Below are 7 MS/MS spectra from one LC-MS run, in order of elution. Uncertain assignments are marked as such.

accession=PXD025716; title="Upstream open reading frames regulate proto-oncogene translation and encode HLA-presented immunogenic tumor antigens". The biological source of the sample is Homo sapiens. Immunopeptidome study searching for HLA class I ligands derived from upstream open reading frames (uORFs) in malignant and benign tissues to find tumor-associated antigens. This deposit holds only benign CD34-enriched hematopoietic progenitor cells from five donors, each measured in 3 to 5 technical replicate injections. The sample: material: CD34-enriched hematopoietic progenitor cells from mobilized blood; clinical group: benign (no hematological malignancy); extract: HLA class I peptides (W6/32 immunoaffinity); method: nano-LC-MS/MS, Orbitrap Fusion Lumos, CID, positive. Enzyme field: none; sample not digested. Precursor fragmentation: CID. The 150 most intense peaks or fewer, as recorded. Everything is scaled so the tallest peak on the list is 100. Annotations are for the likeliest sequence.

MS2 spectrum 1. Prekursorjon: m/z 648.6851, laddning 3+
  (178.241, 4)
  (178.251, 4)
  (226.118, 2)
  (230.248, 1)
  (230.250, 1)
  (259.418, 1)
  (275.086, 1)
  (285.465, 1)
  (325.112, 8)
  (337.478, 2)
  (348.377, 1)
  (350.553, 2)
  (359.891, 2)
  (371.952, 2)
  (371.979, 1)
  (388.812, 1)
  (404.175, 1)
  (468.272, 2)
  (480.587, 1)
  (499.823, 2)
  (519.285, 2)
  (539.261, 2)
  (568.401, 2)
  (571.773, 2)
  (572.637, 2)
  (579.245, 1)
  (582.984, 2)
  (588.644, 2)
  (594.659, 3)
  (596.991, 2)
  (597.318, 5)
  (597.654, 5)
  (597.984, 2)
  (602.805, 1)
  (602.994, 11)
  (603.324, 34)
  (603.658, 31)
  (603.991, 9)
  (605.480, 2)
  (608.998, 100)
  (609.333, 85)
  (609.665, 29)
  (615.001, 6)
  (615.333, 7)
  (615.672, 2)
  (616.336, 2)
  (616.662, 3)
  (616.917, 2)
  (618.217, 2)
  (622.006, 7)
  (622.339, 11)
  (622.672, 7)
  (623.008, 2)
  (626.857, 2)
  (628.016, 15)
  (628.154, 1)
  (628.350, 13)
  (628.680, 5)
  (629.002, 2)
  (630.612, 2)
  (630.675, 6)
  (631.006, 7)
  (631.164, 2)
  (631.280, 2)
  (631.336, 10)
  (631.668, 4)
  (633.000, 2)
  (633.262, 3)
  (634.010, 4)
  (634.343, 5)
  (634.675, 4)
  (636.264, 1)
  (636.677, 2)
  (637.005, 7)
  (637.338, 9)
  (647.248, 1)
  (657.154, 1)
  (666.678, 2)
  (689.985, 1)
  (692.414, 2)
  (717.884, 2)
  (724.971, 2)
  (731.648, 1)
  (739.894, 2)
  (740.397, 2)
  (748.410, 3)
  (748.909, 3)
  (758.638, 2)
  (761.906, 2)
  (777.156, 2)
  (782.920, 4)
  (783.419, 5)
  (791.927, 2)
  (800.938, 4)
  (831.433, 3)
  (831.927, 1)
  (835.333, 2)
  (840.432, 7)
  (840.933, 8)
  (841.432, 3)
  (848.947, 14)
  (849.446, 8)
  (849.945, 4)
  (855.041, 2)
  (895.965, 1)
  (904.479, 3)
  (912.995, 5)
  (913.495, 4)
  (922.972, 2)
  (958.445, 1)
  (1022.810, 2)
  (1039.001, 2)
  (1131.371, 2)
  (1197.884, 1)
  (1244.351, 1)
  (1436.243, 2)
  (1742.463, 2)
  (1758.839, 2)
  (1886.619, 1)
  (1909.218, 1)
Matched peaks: nothing assigned
Top candidate: not identified

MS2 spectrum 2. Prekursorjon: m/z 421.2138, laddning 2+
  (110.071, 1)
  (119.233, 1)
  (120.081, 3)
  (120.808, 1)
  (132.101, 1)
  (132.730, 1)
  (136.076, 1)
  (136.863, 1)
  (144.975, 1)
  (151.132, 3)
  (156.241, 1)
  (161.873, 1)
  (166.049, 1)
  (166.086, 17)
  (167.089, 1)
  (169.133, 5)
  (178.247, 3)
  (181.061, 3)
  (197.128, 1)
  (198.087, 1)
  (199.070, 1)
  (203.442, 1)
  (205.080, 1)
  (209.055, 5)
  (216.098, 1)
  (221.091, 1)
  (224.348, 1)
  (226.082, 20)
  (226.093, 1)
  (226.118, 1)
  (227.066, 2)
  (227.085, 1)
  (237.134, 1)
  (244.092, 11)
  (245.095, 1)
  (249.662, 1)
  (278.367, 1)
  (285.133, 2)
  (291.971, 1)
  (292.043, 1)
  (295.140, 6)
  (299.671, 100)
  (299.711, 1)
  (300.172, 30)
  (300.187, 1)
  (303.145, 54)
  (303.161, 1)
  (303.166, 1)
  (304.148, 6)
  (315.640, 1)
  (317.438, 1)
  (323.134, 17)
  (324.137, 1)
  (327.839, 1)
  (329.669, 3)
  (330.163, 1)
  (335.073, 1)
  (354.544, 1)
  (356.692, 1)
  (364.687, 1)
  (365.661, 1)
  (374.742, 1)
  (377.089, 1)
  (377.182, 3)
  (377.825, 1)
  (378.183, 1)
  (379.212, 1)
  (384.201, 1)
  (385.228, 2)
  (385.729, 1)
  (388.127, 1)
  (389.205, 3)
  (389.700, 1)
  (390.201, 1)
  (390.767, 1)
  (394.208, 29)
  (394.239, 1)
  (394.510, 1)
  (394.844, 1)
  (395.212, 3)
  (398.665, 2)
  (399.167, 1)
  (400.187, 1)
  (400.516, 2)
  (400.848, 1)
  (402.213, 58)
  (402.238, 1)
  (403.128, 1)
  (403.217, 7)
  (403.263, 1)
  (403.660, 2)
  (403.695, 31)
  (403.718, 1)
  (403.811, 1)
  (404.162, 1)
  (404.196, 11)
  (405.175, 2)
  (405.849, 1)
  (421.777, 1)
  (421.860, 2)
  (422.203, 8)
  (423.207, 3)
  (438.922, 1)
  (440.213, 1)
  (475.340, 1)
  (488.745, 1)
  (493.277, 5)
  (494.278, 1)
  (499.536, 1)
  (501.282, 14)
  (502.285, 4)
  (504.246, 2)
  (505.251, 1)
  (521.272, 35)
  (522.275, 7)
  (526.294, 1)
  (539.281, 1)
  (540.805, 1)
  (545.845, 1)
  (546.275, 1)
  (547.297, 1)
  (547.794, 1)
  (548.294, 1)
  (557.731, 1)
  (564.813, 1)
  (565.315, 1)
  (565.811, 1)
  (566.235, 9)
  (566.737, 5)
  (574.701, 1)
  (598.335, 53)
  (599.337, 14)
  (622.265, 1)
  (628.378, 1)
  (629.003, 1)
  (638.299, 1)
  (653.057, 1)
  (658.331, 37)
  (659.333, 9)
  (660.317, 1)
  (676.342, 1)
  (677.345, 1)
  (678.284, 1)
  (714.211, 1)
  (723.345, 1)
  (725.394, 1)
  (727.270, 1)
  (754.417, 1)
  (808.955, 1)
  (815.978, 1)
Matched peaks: [(166.086, "y1"), (303.145, "y2"), (402.213, "y3"), (501.282, "y4"), (598.335, "y5"), (299.671, "y5^2+"), (356.692, "y6^2+"), (244.092, "b2"), (440.213, "b4"), (539.281, "b5"), (676.342, "b6"), (285.133, "y2-18"), (384.201, "y3-18"), (226.082, "b2-18"), (227.066, "b2-17"), (323.134, "b3-18"), (521.272, "b5-18"), (658.331, "b6-18"), (329.669, "b6-18^2+"), (330.163, "b6-17^2+"), (216.098, "a2"), (169.133, "int PV-28"), (197.128, "int PV"), (237.134, "int VH"), (110.071, "H immonium"), (120.081, "F immonium"), (167.089, "y1 iso1"), (245.095, "b2 iso1"), (300.172, "y5^2+ iso1"), (304.148, "y2 iso1"), (324.137, "b3-18 iso1"), (403.217, "y3 iso1"), (502.285, "y4 iso1"), (522.275, "b5-18 iso1"), (599.337, "y5 iso1"), (659.333, "b6-18 iso1"), (677.345, "b6 iso1")]
Top candidate: ENPVVHF (0.90)

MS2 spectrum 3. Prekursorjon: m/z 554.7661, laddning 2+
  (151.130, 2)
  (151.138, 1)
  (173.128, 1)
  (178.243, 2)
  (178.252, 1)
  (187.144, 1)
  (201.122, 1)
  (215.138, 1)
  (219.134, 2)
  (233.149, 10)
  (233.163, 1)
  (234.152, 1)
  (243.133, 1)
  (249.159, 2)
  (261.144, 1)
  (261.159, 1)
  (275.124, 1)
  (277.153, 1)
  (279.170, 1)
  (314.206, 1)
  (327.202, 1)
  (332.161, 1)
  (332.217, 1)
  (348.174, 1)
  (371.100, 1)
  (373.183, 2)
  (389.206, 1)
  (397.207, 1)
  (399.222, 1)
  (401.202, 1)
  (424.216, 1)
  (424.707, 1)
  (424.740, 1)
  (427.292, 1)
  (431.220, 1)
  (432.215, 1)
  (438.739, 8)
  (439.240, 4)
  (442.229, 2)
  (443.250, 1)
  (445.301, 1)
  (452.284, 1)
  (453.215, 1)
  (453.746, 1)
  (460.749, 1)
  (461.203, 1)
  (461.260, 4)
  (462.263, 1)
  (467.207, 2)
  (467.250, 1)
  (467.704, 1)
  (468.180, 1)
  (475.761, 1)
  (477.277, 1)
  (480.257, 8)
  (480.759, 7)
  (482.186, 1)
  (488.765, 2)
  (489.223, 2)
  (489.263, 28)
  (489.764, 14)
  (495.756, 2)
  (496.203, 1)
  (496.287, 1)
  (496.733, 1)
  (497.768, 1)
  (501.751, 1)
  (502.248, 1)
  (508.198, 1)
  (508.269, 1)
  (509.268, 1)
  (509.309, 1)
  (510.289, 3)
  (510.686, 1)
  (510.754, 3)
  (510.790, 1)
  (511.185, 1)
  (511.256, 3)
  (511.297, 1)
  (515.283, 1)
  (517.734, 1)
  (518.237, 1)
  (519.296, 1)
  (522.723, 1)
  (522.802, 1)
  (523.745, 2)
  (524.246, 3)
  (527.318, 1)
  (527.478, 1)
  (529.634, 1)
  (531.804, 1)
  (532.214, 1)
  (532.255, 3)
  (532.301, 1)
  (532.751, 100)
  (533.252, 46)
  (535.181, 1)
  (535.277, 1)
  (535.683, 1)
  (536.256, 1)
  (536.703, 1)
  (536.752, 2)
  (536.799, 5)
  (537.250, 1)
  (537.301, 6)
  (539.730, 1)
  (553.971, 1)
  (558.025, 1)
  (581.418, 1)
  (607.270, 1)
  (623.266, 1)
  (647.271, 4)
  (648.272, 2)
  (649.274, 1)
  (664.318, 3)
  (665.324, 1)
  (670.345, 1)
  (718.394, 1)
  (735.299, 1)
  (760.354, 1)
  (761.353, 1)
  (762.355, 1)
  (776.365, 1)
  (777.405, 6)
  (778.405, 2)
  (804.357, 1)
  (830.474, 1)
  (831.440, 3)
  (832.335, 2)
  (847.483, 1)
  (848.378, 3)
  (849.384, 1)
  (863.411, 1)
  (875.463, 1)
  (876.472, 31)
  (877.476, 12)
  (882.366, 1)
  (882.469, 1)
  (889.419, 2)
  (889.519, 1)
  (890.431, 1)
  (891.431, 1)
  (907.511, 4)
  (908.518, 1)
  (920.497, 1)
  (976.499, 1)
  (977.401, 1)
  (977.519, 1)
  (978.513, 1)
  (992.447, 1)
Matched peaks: nothing assigned
Top candidate: unknown
Part of the spectrum fits: HHFLELVTL, charge 2, m/z 554.81; its peaks: y2 233.149, b2 275.124, y3 332.217, y4 445.301, b4 535.277, b5 664.318, b6 777.405, b7 876.472, b8 977.519

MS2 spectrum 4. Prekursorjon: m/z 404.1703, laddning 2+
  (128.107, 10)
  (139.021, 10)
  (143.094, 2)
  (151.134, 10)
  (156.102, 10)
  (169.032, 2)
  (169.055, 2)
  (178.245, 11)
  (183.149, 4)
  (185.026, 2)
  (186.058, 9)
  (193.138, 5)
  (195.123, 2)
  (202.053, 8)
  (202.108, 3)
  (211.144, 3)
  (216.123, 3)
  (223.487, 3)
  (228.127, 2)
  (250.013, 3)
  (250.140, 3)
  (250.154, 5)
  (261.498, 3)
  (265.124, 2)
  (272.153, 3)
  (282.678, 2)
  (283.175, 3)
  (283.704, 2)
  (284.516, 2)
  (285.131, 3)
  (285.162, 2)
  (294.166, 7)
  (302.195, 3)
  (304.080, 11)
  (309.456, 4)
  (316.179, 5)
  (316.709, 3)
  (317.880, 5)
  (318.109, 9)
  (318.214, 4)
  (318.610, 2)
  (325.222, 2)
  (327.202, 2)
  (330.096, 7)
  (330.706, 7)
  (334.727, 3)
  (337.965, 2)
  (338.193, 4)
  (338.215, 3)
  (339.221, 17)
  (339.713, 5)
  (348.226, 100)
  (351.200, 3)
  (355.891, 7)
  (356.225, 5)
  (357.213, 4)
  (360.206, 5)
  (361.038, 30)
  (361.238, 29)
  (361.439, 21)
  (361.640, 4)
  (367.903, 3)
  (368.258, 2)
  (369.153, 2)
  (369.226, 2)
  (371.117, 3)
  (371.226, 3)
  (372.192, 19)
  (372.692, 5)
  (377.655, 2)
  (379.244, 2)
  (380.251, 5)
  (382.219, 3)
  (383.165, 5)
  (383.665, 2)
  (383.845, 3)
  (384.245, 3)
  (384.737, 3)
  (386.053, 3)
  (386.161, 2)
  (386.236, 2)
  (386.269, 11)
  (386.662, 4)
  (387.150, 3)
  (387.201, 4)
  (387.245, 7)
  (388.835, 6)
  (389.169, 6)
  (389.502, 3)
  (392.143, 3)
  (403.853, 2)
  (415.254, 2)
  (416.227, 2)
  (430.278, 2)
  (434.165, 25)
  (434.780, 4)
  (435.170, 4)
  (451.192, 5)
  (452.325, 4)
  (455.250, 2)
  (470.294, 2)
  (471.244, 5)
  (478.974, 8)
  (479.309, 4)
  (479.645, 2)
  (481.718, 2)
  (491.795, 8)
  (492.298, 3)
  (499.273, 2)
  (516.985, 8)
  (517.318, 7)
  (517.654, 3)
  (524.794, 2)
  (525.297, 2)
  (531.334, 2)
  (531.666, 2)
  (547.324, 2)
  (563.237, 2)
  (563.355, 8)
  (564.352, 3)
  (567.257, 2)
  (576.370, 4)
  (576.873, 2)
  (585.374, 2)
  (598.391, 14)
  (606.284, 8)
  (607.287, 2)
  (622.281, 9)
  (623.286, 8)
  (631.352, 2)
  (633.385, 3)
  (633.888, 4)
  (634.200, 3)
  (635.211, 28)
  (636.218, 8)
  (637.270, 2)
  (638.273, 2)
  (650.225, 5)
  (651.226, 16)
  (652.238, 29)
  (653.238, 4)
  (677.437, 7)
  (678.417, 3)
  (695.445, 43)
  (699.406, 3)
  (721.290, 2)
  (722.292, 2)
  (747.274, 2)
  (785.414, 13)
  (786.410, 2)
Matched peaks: nothing assigned
Top candidate: no reliable match

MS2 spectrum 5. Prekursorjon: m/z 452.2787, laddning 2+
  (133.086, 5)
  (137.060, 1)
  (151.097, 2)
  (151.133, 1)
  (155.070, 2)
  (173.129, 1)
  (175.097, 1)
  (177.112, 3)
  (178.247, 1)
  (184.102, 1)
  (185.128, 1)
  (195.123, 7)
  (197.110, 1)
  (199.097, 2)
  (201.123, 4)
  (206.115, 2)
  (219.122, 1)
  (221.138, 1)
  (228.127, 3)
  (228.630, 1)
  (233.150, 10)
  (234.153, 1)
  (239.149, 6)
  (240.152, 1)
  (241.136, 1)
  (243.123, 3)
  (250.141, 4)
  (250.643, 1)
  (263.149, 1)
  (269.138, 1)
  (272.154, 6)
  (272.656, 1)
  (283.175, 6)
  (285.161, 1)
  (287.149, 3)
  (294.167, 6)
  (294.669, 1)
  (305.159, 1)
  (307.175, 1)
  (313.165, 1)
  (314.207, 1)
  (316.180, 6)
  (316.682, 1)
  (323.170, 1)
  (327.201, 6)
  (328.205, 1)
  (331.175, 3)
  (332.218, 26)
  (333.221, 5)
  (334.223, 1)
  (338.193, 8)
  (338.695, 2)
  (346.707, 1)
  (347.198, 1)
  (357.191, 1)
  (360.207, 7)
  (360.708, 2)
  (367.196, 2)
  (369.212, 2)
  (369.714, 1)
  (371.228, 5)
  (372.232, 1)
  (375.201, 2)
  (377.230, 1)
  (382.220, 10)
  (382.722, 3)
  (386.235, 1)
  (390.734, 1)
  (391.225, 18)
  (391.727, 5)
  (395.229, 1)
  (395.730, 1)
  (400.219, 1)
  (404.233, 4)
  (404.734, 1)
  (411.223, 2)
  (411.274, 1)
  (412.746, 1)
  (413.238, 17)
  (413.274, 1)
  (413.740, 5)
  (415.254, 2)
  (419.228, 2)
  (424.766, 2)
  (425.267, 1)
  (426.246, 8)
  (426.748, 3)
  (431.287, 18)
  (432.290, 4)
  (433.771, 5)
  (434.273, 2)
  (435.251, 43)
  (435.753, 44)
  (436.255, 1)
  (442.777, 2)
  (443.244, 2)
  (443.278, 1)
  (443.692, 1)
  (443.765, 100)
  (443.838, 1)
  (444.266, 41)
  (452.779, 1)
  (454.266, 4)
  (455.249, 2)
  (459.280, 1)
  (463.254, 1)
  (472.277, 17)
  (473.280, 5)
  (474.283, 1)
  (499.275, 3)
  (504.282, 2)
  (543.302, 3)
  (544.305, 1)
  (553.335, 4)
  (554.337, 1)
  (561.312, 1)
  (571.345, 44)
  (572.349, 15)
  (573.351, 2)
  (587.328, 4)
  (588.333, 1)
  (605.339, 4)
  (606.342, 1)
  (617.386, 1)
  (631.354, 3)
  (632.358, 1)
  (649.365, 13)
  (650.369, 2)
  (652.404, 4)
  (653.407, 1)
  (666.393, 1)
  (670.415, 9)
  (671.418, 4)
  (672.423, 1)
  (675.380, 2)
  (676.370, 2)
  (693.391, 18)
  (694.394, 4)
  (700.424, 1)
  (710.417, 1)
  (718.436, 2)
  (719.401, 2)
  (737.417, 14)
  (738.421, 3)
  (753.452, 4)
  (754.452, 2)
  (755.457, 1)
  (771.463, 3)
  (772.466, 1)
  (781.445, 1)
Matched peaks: nothing assigned
Top candidate: none found

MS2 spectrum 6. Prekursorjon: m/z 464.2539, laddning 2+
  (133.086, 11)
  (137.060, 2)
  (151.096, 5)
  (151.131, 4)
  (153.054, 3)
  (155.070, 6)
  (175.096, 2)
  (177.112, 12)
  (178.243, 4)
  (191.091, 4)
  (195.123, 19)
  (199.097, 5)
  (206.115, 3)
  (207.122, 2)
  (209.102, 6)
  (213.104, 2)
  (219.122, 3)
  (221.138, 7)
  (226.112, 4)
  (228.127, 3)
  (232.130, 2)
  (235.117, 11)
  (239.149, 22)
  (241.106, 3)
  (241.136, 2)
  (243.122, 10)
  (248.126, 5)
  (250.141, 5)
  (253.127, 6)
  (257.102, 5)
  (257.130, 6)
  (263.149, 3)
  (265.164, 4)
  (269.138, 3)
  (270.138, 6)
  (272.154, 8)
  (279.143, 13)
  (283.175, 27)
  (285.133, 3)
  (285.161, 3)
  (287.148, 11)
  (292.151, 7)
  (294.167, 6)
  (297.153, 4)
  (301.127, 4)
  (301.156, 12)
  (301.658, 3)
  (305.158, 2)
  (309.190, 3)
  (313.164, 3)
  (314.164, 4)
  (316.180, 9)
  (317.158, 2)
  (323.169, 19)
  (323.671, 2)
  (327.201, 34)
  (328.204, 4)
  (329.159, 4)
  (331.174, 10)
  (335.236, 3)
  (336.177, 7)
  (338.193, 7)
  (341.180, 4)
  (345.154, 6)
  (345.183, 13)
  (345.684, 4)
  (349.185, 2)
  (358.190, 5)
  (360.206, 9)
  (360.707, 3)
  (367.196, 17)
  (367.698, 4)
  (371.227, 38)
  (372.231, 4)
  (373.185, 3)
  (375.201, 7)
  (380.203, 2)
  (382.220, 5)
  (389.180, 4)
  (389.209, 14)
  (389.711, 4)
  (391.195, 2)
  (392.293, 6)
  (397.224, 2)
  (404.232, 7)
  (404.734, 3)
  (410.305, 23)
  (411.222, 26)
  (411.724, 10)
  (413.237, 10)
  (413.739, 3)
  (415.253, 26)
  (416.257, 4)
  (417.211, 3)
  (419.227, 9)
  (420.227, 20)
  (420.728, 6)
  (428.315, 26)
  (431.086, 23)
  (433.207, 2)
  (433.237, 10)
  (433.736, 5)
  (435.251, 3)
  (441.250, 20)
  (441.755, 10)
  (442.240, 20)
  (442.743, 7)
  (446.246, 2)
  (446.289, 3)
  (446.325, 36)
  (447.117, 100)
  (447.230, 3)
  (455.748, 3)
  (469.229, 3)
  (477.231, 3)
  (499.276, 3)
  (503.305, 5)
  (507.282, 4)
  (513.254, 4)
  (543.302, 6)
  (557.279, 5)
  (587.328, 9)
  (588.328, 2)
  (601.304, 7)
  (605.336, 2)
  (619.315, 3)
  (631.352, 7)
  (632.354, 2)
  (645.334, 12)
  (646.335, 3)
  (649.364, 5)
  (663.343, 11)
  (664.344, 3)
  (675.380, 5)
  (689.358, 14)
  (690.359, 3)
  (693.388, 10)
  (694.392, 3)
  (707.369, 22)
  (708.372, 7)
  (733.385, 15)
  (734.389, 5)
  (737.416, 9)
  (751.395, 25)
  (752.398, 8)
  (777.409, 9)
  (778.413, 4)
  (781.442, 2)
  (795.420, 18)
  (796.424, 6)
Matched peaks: nothing assigned
Top candidate: unknown

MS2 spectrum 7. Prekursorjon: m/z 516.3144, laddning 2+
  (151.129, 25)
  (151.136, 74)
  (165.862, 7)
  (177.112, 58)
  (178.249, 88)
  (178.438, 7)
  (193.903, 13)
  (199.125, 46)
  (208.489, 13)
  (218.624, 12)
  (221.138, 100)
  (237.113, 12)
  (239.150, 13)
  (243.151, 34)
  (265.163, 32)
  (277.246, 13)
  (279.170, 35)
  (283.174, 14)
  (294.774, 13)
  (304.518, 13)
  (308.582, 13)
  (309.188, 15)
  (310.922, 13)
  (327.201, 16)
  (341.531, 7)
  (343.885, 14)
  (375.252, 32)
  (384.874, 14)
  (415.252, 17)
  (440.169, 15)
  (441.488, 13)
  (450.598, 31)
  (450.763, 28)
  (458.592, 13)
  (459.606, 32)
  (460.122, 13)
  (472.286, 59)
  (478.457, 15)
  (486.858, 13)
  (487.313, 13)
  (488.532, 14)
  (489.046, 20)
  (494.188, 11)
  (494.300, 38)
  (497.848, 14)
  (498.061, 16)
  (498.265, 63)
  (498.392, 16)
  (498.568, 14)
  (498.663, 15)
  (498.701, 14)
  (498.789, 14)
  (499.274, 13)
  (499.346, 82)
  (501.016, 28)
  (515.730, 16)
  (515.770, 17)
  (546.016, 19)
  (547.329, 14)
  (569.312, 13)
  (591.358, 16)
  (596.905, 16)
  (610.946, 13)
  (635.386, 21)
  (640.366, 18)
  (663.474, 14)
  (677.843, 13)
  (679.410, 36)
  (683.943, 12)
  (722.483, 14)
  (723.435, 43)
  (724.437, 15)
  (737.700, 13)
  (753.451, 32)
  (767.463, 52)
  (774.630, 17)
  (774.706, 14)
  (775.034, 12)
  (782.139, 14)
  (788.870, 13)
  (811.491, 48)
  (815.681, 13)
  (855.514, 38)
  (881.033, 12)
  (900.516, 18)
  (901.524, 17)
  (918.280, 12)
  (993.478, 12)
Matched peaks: nothing assigned
Top candidate: not identified